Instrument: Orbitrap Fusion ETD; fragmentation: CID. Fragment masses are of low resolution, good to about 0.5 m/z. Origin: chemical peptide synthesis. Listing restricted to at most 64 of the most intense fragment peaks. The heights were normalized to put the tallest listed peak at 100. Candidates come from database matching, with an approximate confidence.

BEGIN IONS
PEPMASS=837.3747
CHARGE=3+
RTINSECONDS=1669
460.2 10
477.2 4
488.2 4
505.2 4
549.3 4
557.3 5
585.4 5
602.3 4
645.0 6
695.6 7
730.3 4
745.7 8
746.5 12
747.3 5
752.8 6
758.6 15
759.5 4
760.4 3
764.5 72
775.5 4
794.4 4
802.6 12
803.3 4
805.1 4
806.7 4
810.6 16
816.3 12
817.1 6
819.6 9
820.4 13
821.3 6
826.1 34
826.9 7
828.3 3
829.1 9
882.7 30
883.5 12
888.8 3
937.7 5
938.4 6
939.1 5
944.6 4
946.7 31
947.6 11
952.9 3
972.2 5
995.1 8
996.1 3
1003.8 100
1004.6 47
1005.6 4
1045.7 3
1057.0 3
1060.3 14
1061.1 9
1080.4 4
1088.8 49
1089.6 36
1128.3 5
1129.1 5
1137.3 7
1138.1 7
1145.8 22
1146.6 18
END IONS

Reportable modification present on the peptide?
Yes. The peptide carries the following: carbamidomethylation on C8, oxidation on M16 and carbamidomethylation on C19.

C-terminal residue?
Lysine, symbol K.

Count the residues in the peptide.
21 residues long.

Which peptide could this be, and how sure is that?
GYNGLNQC(cam)LTTTQSKM(ox)FQC(cam)DK (99%)

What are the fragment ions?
{"488.2": "b5-NH3", "505.2": "b5", "602.3": "b6-NH3", "645.0": "y10 2+", "730.3": "b7-NH3", "745.7": "y12 2+", "764.5": "y19 3+", "802.6": "y13 2+", "882.7": "y14 2+", "946.7": "y15 2+", "1003.8": "y16 2+", "1060.3": "y17 2+", "1088.8": "y18 2+", "1145.8": "y19 2+"}

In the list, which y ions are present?
y10, y12, y13, y14, y15, y16, y17, y18 and y19.

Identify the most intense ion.
m/z 1003.8 is y16 2+: the last 16 residues (NQCLTTTQSKMFQCDK), charge 2+.